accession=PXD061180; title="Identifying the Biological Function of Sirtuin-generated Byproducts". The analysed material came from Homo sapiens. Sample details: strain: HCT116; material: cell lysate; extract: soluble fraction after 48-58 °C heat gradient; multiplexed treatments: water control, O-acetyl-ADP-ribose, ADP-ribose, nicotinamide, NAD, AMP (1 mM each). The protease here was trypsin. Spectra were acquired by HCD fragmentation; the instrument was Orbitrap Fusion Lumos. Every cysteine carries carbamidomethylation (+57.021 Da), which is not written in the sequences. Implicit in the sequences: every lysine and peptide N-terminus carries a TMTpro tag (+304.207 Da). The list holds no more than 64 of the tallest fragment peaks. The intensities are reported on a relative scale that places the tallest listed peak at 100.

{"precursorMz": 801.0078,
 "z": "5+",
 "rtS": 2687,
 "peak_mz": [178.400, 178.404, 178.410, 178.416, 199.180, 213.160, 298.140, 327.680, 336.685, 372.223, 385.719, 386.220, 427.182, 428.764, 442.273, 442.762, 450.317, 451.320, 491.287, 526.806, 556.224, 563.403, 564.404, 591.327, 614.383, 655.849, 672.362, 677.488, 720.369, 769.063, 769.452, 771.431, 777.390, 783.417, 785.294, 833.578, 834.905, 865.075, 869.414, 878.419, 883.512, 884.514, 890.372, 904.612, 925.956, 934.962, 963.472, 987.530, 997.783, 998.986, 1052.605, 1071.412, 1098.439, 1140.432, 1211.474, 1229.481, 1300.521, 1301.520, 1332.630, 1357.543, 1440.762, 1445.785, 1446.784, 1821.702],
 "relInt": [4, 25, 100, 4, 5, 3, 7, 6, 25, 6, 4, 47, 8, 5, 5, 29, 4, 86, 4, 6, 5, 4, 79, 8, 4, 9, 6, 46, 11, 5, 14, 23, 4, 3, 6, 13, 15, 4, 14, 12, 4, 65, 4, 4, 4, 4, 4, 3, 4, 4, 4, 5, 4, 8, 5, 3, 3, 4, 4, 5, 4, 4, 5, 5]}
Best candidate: HTEVLPAEEENDSLGADGTHGAGAM(ox)ESAAGVLIK
Confidence in the match: confident, 99%
Next best: none in contention
Modified residues: oxidation on M25; Monoisotopic mass: 3999.9981 Da; Intensity explained: 67%; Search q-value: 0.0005; Protein match: Enhancer of mRNA-decapping protein 4 (EDC4, Q6P2E9); Position in protein: 474-507; Observed mass: 4000.003 Da
Ions assigned: int. VL 213.16; int. PAE 298.14; b3-H2O 2+ 327.68; b3 2+ 336.69; b4 2+ 386.22; int. PAEE 427.18; b1 442.27; b5 2+ 442.76; y1 451.32; b6 2+ 491.29; b7 2+ 526.81; int. PAEEE 556.22; y2 564.40; b8 2+ 591.33; b9 2+ 655.85; b3 672.36; y3 677.49; b10 2+ 720.37; b4 771.43; b11 2+ 777.39; y5 833.58; b12 2+ 834.91; b13-H2O 2+ 869.41; b13 2+ 878.42; b5 884.51; y6 904.61; b14-H2O 2+ 925.96; b14 2+ 934.96; b15 2+ 963.47; b16 2+ 998.99; b7 1052.61